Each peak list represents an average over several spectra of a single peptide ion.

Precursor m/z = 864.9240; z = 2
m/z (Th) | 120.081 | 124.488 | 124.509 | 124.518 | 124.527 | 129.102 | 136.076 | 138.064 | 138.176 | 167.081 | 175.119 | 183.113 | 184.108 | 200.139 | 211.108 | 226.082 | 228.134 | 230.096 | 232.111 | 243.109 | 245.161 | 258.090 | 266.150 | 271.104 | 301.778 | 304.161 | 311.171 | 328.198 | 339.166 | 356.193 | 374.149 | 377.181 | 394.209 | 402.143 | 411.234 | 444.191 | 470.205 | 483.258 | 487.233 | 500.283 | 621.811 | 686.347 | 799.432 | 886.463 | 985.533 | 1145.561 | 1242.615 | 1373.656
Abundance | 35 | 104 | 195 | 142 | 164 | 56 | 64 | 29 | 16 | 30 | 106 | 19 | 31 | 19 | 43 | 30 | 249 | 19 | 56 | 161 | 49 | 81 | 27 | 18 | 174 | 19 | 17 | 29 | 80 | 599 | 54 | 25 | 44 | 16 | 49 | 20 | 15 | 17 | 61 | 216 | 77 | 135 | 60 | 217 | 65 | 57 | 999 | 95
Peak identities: y11 = 1242.615; b3 = 356.193; b2 = 228.134; y8 = 886.463; y4 = 500.283; NQ internal = 243.109; y6 = 686.347; y1 = 175.119; y12 = 1373.656; PC[Carbamidomethyl] internal = 258.090; b3-NH3 = 339.166; y11 2+ = 621.811; y9 = 985.533; b4 = 487.233; y7 = 799.432; y10 = 1145.561; NQM internal = 374.149; b2-NH3 = 211.108; a3 = 328.198; PC[Carbamidomethyl]VS internal = 444.191; y2 = 304.161; a2 = 200.139; PC[Carbamidomethyl]-CO internal = 230.096; y4-NH3 = 483.258; b4-NH3 = 470.205
Interpretation: INQMPC[Carbamidomethyl]VSLGEPVER - 99%
PTMs: carbamidomethylation on C6
Formula: C72H121N21O24S2
Calculated mass: 1727.8335 Da
Backbone bonds with an ion: 11 of 14
Protein: DNA-directed RNA polymerase subunit beta (rpoB, P0A8V2)
Location: 765-779
Order not shown by the fragments: I1-N2, G10-E11, P12-V13

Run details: Biological source: Escherichia coli. Fragmentation was done with HCD.